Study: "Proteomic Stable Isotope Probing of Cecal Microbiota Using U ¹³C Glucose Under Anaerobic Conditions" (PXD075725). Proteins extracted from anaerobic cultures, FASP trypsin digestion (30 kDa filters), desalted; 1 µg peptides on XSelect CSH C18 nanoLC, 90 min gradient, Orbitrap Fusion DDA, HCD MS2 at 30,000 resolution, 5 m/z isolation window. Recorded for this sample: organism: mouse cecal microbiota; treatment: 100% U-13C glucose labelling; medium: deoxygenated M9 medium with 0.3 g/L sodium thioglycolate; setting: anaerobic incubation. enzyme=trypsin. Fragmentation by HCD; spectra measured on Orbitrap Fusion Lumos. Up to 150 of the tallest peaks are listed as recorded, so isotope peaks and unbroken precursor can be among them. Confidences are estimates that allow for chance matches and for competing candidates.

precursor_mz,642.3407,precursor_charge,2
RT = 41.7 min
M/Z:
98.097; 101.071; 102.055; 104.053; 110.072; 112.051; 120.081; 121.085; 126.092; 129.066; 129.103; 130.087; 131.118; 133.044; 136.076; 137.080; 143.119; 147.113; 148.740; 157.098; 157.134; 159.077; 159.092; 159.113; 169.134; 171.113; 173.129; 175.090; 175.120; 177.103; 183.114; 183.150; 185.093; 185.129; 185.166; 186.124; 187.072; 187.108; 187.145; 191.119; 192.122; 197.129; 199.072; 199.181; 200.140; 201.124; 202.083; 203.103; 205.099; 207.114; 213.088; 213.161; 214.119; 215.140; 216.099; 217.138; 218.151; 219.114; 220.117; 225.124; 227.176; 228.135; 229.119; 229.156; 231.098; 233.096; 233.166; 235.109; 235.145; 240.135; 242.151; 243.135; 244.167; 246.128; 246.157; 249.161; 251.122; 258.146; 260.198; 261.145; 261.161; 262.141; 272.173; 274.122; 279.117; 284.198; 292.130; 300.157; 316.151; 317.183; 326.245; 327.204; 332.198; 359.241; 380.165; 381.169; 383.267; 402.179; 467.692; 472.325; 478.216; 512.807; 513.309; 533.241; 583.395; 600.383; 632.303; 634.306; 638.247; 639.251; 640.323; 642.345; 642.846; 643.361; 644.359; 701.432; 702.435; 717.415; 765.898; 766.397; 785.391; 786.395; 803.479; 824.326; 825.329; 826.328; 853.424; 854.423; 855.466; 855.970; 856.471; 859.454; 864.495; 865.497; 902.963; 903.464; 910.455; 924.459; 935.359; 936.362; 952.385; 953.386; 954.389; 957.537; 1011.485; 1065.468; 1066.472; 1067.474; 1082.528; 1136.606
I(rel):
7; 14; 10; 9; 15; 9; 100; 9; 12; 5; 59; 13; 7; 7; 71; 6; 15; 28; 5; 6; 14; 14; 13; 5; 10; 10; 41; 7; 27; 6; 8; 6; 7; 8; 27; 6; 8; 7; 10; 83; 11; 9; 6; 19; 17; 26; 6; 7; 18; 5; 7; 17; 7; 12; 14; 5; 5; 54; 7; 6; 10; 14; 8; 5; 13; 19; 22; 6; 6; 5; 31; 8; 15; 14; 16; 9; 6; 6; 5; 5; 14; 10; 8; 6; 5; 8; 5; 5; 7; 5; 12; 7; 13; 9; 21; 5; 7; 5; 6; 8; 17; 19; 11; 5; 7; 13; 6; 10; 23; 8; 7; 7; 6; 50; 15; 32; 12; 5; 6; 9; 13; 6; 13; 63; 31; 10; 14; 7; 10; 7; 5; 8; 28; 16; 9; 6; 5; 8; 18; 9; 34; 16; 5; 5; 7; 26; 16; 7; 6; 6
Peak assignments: y1 175.120, y2 246.157, y3 359.241, y4 472.325, y5 600.383, y6 701.432, y7 864.495, y10 1136.606, b2 205.099, b3 292.130, b3-H2O 274.122, b4-H2O 402.179, a2 177.103, precursor(2+) 642.345, imm Q 101.071, imm F 120.081, imm Y 136.076, imm F isotope 121.085, imm Y isotope 137.080, precursor(2+) isotope 642.846, y6 isotope 702.435, y7 isotope 865.497
Peptide candidates:
#1 FGSQYTQLIAR, probability 0.98
Modified residues: none | Elemental formula: C58H90N16O17 | Calculated mass: 1282.6670 Da | Mass error: -0.1 ppm | Backbone bonds with an ion: 10 of 10 | Specificity: one end was not made by the enzyme | Residues the ladder does not order: none